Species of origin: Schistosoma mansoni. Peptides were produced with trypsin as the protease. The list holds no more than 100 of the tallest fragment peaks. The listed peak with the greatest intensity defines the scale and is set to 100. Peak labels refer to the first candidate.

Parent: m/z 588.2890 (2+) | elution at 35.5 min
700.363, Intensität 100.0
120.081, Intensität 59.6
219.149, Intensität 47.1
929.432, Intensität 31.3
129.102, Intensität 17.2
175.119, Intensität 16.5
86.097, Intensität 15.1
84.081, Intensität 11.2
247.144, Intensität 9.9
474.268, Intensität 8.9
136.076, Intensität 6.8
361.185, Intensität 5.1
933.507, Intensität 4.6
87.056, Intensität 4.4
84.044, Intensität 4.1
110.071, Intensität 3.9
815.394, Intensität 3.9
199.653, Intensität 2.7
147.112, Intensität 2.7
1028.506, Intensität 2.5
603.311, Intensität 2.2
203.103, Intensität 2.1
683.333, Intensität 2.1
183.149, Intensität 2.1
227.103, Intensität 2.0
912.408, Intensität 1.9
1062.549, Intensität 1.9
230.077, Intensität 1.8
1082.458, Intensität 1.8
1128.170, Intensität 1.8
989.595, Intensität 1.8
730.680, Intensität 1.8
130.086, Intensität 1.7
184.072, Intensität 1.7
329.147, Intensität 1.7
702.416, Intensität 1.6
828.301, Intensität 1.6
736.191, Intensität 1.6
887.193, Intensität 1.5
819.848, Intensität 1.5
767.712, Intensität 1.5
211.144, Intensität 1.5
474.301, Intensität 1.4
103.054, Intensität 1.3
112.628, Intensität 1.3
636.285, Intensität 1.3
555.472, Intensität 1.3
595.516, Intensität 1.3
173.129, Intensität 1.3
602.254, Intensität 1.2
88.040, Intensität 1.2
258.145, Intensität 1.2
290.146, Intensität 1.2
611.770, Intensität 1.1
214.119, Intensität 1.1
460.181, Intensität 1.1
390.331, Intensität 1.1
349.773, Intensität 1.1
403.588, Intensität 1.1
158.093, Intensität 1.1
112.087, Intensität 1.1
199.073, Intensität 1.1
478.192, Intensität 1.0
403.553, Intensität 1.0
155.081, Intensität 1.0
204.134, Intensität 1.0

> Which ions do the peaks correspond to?
| m/z | ion |
|---|---|
| 175.119 | y1 |
| 290.146 | y2 |
| 474.268 | y4 |
| 603.311 | y5 |
| 700.363 | y6 |
| 929.432 | y8 |
| 1028.506 | y9 |
| 247.144 | b2 |
| 361.185 | b3 |
| 815.394 | b7 |
| 158.093 | y1-NH3 |
| 683.333 | y6-NH3 |
| 912.408 | y8-NH3 |
| 219.149 | a2 |
| 214.119 | int. VN |
| 227.103 | int. PE |
| 230.077 | int. ND |
| 329.147 | int. VND |
| 84.044 | E-H2O immonium |
| 86.097 | L/I immonium |
| 87.056 | N immonium |
| 88.040 | D immonium |
| 112.087 | R-NH3 immonium |
| 120.081 | F immonium |

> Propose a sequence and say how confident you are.
FVNDPELADR [0.99]

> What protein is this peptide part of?
Alpha-1,3/1,6-mannosyltransferase ALG2 (G4VG79), residues 389 to 398.

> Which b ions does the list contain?
b2, b3 and b7.